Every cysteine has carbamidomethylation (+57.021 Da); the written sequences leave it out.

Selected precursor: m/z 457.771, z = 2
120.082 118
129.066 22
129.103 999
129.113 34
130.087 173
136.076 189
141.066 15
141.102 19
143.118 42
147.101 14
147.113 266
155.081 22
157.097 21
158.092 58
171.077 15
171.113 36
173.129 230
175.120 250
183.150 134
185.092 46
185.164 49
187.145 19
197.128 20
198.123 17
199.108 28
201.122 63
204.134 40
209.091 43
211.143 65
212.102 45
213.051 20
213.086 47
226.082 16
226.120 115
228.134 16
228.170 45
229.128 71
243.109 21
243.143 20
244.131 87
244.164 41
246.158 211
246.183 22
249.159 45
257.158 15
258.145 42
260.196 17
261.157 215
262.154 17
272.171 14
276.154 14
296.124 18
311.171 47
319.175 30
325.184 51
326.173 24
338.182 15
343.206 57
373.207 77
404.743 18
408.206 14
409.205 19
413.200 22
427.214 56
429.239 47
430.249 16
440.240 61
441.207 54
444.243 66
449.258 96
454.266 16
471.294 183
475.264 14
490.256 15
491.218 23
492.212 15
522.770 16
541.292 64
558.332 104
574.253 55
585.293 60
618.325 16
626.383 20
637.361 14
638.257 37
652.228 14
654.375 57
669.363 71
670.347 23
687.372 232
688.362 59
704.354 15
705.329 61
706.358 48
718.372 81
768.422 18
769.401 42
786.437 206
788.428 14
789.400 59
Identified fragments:
147.11  y1 +K
261.16  y2 +N
471.29  y4 +PI
558.33  y5 +S
687.37  y6 +E
786.44  y7 +V
228.17  b2 +KV
444.24  b4 +ES
541.29  b5 +P
654.38  b6 +I
768.42  b7 +N
129.10  y1-H2O
130.09  y1-NH3
244.13  y2-NH3
454.27  y4-NH3
669.36  y6-H2O
670.35  y6-NH3
769.40  y7-NH3
211.14  b2-NH3
427.21  b4-NH3
637.36  b6-NH3
449.26  parent-NH3^2
Suggested sequence: KVESPINK, 50%; else KVESPLNK, 50%

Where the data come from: The specimen is from Arabidopsis thaliana. Sample conditions: strain: Col-0; genotype: wild type; material: seedlings (cotyledons); treatment: lincomycin; time: 6 days after sowing; extract: soluble protein fraction. Enzyme used for proteolysis: trypsin. Instrument for these spectra: Q Exactive.